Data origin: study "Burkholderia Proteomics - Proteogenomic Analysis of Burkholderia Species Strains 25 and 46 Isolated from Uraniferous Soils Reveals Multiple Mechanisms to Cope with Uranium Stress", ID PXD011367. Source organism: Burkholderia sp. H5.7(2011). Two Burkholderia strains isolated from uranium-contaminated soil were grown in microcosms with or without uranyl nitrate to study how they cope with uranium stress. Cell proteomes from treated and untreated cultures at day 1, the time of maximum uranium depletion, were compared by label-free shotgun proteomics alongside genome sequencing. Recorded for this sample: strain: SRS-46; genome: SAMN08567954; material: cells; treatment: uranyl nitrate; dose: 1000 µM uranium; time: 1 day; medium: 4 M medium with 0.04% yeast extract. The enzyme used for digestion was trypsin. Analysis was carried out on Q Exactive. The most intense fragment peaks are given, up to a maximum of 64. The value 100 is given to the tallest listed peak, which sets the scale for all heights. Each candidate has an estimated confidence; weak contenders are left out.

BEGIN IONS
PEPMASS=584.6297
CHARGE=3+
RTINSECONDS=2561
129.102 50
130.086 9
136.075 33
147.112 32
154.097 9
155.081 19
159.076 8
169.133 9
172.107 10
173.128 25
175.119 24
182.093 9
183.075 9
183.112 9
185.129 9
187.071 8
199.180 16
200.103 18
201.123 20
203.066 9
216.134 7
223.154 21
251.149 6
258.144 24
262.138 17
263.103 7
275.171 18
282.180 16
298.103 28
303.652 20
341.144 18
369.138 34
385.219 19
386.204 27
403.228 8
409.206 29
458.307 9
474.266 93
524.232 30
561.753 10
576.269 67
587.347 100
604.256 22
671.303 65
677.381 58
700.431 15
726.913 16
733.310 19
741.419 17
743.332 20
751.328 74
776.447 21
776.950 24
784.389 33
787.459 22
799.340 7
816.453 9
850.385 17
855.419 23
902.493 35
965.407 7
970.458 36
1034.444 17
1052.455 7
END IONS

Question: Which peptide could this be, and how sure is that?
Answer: {"SKDDTGFVDSLLAQQK": "99%"}

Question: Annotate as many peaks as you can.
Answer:
- 587.347: y5+
- 474.266: y4+
- 751.328: b7+
- 129.102: y1-H2O+
- 902.493: y8+
- 147.112: y1+
- 386.204: y3-NH3+
- 258.144: y2-NH3+
- 604.256: b6+
- 787.459: y7+
- 385.219: y3-H2O+
- 733.310: b7-H2O+
- 275.171: y2+
- 1034.444: b10-H2O+
- 850.385: b8+
- 700.431: y6+
- 130.086: y1-NH3+
- 403.228: y3+
- 1052.455: b10+
- 965.407: b9+
- 216.134: b2+